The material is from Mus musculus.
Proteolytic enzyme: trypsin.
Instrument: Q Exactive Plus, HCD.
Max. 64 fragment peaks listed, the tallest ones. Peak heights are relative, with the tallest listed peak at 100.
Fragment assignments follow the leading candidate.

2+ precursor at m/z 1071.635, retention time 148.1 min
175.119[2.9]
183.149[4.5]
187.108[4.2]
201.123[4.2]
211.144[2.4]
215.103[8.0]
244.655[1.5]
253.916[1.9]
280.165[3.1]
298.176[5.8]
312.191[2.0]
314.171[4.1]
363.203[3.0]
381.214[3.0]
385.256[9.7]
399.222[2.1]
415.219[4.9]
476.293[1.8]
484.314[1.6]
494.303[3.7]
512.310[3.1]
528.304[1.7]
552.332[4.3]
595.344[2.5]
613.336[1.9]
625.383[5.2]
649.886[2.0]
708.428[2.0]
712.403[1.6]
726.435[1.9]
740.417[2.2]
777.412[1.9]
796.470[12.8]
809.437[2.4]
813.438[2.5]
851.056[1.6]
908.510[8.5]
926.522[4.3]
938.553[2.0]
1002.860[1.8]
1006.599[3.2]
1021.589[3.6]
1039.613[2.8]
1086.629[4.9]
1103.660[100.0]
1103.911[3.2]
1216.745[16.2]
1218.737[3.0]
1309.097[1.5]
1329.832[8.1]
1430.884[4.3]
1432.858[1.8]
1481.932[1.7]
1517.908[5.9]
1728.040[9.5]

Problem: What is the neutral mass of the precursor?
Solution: The m/z less the proton mass (1.00728), all multiplied by 2, is 2141.255 Da.

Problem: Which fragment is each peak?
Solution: y1 = 175.12, y3 = 385.26, y7 = 796.47, y9 = 1006.60, y10 = 1103.66, y10++ = 552.33, y11 = 1216.75, y12 = 1329.83, y13 = 1430.88, y14 = 1517.91, y16 = 1728.04, b2 = 215.10, b3 = 314.17, b4 = 415.22, b8 = 813.44, b9 = 926.52, b10 = 1039.61, y10-NH3 = 1086.63, b9-H2O = 908.51, b10-H2O = 1021.59, a2 = 187.11, internal PL-CO = 183.15, internal VT = 201.12, internal PL = 211.14, internal VTP-H2O = 280.17, internal VTP = 298.18, internal TPL = 312.19, internal TPLS = 399.22, internal PLSTL = 512.31

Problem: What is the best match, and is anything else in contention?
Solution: DVVTPLSTLLPPIPNSIPLR (0.99)

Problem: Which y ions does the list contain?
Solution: y1, y3, y7, y9, y10, y11, y12, y13, y14 and y16.

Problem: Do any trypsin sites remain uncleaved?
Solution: No.